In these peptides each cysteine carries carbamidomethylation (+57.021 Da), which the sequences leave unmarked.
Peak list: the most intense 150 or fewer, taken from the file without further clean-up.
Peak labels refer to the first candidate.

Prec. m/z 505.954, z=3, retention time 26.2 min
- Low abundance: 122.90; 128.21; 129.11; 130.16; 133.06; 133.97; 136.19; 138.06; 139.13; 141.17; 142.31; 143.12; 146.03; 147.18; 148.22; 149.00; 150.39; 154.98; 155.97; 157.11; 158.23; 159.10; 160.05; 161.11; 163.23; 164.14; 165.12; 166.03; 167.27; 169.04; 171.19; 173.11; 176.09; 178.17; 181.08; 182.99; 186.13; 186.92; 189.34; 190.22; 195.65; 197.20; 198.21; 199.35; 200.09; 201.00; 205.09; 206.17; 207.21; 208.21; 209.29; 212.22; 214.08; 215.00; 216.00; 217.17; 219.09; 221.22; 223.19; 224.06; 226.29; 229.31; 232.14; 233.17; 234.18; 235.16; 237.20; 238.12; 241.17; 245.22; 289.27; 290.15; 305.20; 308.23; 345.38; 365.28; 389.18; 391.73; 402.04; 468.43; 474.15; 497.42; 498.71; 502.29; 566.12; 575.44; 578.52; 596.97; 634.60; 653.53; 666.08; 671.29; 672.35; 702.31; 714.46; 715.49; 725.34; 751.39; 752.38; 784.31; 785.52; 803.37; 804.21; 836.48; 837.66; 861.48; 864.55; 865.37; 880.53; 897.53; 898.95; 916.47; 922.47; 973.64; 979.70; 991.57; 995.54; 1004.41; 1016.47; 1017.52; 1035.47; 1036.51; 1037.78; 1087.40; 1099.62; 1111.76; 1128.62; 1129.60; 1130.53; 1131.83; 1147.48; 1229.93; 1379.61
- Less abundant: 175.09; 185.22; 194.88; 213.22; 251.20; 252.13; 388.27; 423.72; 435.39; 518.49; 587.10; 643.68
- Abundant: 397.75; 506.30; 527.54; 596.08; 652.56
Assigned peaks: 175.09: y_1, 185.22: a_2, 194.88: y_3 2+, 213.22: b_2, 223.19: b_4-H2O 2+, 252.13: y_4 2+, 388.27: y_3, 397.75: y_11 3+, 402.04: y_7 2+, 435.39: y_12 3+ or a_4, 502.29: b_5-H2O, 518.49: y_10-H2O 2+, 527.54: y_10 2+, 587.10: y_11-H2O 2+, 596.08: y_11 2+, 643.68: y_12-H2O 2+ or y_12-NH3 2+, 652.56: y_12 2+, 672.35: y_6-NH3, 714.46: b_7
ID: LVLHGGHISVN(deam)GRR
How sure: 98%
Modified residues: deamidation on N11
Chemical formula: C65H110N24O18
Monoisotopic mass: 1514.8430 Da
Bonds covered: 7 of 13
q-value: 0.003
Protein: Argininosuccinate synthase (argG, A0QYS6)
Organism: Mycolicibacterium smegmatis
Residues the ladder does not order: L1-V2, G5-H7, I8-V10, G12-R13

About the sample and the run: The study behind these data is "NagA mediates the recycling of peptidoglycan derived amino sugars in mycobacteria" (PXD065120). The sample material stems from Mycolicibacterium smegmatis. The sample: material: whole cells; medium: Middlebrook 7H9; time: mid-exponential phase (OD600 0.8); genotype: wild type. Digestion was done with trypsin. The instrument was Orbitrap Fusion. Fragments were measured at unit resolution, so match them within 0.5 m/z.